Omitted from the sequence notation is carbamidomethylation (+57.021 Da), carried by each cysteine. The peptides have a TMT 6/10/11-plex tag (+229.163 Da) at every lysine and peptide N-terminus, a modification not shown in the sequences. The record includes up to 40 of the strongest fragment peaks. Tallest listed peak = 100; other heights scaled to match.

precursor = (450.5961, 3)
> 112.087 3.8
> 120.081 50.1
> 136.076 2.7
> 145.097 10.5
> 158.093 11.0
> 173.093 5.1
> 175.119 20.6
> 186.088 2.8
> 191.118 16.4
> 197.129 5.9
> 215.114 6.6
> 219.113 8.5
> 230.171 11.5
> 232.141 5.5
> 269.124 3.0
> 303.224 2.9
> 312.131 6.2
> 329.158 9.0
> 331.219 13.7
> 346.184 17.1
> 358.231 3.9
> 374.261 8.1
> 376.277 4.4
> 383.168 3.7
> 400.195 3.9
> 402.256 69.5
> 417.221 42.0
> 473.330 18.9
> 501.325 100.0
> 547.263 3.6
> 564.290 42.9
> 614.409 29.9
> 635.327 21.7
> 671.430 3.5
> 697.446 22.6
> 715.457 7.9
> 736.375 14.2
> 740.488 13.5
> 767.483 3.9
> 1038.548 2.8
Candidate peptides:
1. TAVLTAFANGR (0.99)
Molecular formula: C57[13C]4H101N16[15N]O17
Monoisotopic mass: 1348.7666 Da
Mass error: -0.1 ppm
Bond coverage: 10 of 10
Stretches of unproven order: none
Identified fragments: {"b3": 501.325, "b2": 402.256, "Imm-F": 120.081, "y5": 564.290, "y4": 417.221, "b4": 614.409, "b5-H2O": 697.446, "y6": 635.327, "y1": 175.119, "a3": 473.330, "y3": 346.184, "int(AF-CO)": 191.118, "y7": 736.375, "b1": 331.219, "intact tag": 230.171, "y1-NH3": 158.093, "int(TA-CO)": 145.097, "y3-NH3": 329.158, "int(AF)": 219.113, "a2": 374.261, "b5": 715.457, "y2-NH3": 215.114, "y2": 232.141, "int(TA)": 173.093, "y4-NH3": 400.195, "Imm-R-NH3": 112.087, "y5-NH3": 547.263, "a1": 303.224, "int(AN)": 186.088}

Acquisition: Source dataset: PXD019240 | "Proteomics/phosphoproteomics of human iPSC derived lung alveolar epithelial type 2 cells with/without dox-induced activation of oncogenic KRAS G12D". The analysed material came from Homo sapiens. Experimental condition: strain: iPSC line with NKX2-1 GFP and SFTPC tdTomato reporters; material: iPSC-derived alveolar epithelial type 2 cells; genotype: doxycycline-inducible KRAS G12D in AAVS1; extract: whole proteome; tmt mix: doxycycline vs vehicle. Enzyme used for proteolysis: trypsin. The measurements were made on Q Exactive HF-X. Where isotope peaks gave a fragment's charge, it was converted to its singly charged m/z.